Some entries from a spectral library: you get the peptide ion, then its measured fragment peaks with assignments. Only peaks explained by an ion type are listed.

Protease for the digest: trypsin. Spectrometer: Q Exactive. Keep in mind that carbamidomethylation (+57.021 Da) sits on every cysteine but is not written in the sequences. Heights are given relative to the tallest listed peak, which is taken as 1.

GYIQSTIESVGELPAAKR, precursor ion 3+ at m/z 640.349
101.07   0.064 (imm(Q)); 102.06   0.059 (imm(E)); 136.08   0.661 (imm(Y)); 169.10   0.043 (int(PA))
171.08   0.046 (int(ST-H2O)); 175.12   0.216 (y1+); 187.07   0.063 (int(GE)); 187.14   0.137 (int(TI-CO))
189.09   0.042 (int(ST)); 193.10   0.620 (a2+); 197.13   0.023 (int(TI-H2O)); 198.09   0.061 (int(QS-H2O))
200.14   0.042 (int(AK)); 215.14   0.084 (int(TI)); 216.10   0.088 (int(QS)); 221.09   0.281 (b2+)
225.12   0.023 (int(IE-H2O)); 240.13   0.036 (int(PAA)); 242.15   0.116 (int(IQ)); 243.13   0.066 (int(IE))
286.14   0.025 (int(VGE)); 303.21   0.030 (y2+); 312.15   0.039 (int(IES-H2O)); 317.15   0.030 (int(QST))
330.17   0.033 (int(IES)); 334.18   0.044 (b3+); 368.23   0.042 (int(PAAK)); 374.25   0.042 (y3+)
431.21   0.025 (int(STIE)); 445.29   0.045 (y4+); 525.32   0.071 (y5-NH3+); 542.34   0.816 (y5+)
635.36   0.021 (y12++); 655.43   0.305 (y6+); 784.47   0.128 (y7+); 824.47   0.022 (y8-NH3+)
841.49   1.000 (y8+); 940.56   0.173 (y9+); 1027.59   0.583 (y10+); 1138.63   0.033 (y11-H2O+)
1156.63   0.422 (y11+); 1269.72   0.071 (y12+); 1370.76   0.026 (y13+); 1457.78   0.091 (y14+)
Reliability: 99%

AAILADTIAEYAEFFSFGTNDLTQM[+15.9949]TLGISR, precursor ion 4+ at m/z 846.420
101.07   0.020 (imm(Q)); 102.06   0.074 (imm(E)); 115.09   0.054 (a2+); 120.08   1.000 (imm(F))
136.08   0.268 (imm(Y)); 143.08   0.063 (b2+); 175.12   0.095 (y1+); 185.13   0.051 (int(AI))
201.09   0.121 (int(AE)); 207.11   0.122 (int(YA-CO)); 230.08   0.023 (int(ND)); 235.11   0.106 (int(YA))
245.12   0.052 (y2-NH3+); 249.12   0.023 (int(EF-CO)); 256.16   0.309 (b3+); 262.15   0.261 (y2+)
267.15   0.067 (int(FF-CO)); 277.12   0.024 (int(EF)); 288.12   0.026 (int(ADT)); 295.14   0.020 (int(FF))
331.13   0.023 (int(TND)); 369.25   0.073 (b4+); 375.24   0.027 (y3+); 388.15   0.034 (int(GTND))
401.20   0.020 (int(LADT)); 432.26   0.312 (y4+); 440.29   0.022 (b5+); 545.34   0.115 (y5+)
628.37   0.021 (y6-H2O+); 638.35   0.049 (b7-H2O+); 646.39   0.199 (y6+); 656.36   0.074 (b7+)
729.43   0.118 (y7-CH4SO+); 751.44   0.029 (b8-H2O+); 769.44   0.046 (b8+); 793.42   0.089 (y7+)
840.47   0.045 (b9+); 857.48   0.145 (y8-CH4SO+); 903.47   0.027 (y8-H2O+); 921.48   0.107 (y8+)
951.50   0.020 (b10-H2O+); 958.53   0.204 (y9-CH4SO+); 969.52   0.069 (b10+); 1022.54   0.111 (y9+)
1071.61   0.053 (y10-CH4SO+); 1300.68   0.028 (y12-CH4SO+)
Reliability: 99%

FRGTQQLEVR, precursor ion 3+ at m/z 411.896
101.07   0.190 (imm(Q)); 102.06   0.070 (imm(E)); 112.09   0.054 (imm(R-NH3)); 120.08   1.000 (imm(F))
158.09   0.153 (y1-NH3+); 175.12   0.481 (y1+); 257.16   0.111 (y2-NH3+); 274.19   0.319 (y2+)
287.15   0.096 (b2-NH3+); 304.18   0.060 (b2+); 385.22   0.094 (y3-H2O+); 403.23   0.254 (y3+)
434.25   0.063 (a4+); 462.25   0.046 (b4+); 516.32   0.159 (y4+); 562.31   0.040 (a5+)
590.30   0.115 (b5+); 627.35   0.039 (y5-NH3+); 644.37   0.034 (y5+); 690.37   0.024 (a6+)
718.36   0.054 (b6+)
Reliability: 99%

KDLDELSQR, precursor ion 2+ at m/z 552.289
175.12   0.744 (y1+); 390.21   0.416 (y3+); 632.33   0.708 (y5+); 747.36   0.683 (y6+)
860.44   1.000 (y7+)
Reliability: 99%

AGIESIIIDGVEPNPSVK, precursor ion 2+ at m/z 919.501
102.06   0.043 (imm(E)); 129.10   0.050 (y1-H2O+); 130.09   0.042 (y1-NH3+); 143.12   0.092 (int(GI-CO))
147.11   0.044 (y1+); 171.11   0.084 (int(GI)); 199.18   0.052 (int(II-CO)); 201.12   0.072 (int(SI))
212.10   0.202 (int(PN)); 227.18   0.039 (int(II)); 242.15   0.196 (b3+); 243.13   0.066 (int(IE))
246.18   0.065 (y2+); 266.15   0.152 (int(PSV-H2O)); 272.12   0.038 (int(DGV)); 284.16   0.084 (int(PSV))
300.16   0.067 (int(GIE)); 312.15   0.156 (int(IES-H2O)); 330.16   0.082 (int(IES)); 333.21   0.041 (y3+)
371.19   0.145 (b4+); 383.19   0.038 (int(GVEP)); 401.17   0.036 (int(DGVE)); 430.27   0.757 (y4+)
440.21   0.251 (b5-H2O+); 458.23   0.120 (b5+); 543.32   0.116 (a6+); 553.30   0.227 (b6-H2O+)
571.31   0.088 (b6+); 624.33   0.042 (y6-NH3+); 641.36   1.000 (y6+); 752.40   0.182 (y7-H2O+)
770.40   0.135 (y7+); 869.48   0.035 (y8+); 926.49   0.400 (y9+); 1041.53   0.219 (y10+)
1154.61   0.500 (y11+); 1267.69   0.356 (y12+)
Reliability: 99%

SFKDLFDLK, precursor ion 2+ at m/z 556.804
101.11   0.022 (imm(K)); 120.08   0.412 (imm(F)); 129.10   1.000 (y1-H2O+); 130.09   0.272 (y1-NH3+)
147.11   0.356 (y1+); 201.12   0.124 (int(DL-CO)); 207.11   0.726 (a2+); 229.12   0.104 (int(DL))
233.17   0.019 (int(LF-CO)); 235.11   0.053 (b2+); 242.19   0.060 (y2-H2O+); 244.13   0.042 (int(KD))
260.20   0.336 (y2+); 261.16   0.011 (int(LF)); 263.10   0.016 (int(FD)); 276.17   0.015 (int(FK))
287.15   0.042 (b5-H2O++); 357.21   0.047 (y3-H2O+); 375.22   0.068 (y3+); 376.19   0.074 (int(DLF))
391.20   0.021 (int(FKD)); 460.22   0.012 (b4-H2O+); 478.23   0.078 (b4+); 491.21   0.114 (int(DLFD))
504.28   0.021 (y4-H2O+); 522.29   0.068 (y4+); 591.31   0.018 (b5+); 635.37   0.067 (y5+)
732.39   0.030 (y6-H2O+); 750.40   0.203 (y6+); 853.40   0.016 (b7+); 878.50   0.115 (y7+)
Reliability: 99%